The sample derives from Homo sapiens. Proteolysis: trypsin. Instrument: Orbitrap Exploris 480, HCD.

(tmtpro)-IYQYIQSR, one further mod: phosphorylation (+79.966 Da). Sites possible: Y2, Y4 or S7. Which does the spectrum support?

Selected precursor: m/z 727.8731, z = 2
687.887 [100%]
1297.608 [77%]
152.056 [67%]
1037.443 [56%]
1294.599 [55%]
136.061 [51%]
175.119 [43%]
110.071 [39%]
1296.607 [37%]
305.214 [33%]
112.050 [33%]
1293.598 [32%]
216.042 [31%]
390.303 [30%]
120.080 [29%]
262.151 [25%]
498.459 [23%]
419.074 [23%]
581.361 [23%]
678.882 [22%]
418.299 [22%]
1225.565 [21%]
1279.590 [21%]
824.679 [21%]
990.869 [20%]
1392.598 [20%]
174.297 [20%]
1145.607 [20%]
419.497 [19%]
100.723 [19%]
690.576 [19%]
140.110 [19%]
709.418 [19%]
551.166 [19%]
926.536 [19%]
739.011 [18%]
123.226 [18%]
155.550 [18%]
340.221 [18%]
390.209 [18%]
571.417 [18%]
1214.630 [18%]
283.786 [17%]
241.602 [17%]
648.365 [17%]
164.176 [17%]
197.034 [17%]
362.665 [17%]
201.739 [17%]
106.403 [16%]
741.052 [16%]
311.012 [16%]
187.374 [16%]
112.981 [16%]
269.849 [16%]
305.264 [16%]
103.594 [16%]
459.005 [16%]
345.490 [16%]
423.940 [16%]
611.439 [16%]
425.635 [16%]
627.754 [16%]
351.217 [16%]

What is seen for b2 at 581.361 and b3 at 709.418 fits Y4 and does not fit Y2. Supporting ion data: y2 at 262.151 and y3 at 390.209. Fit: Y4, not S7. (tmtpro)-IYQY(ph)IQSR, with Y4 as the site.

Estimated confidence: 99%
Annotated peaks:
ion	m/z
y1	175.119
imm Y(ph)	216.042
y2	262.151
cleaved tag	305.214
y3	390.209
a1	390.303
b1	418.299
b2	581.361
prec-H3PO4 2+	678.882
b3	709.418
y7	1037.443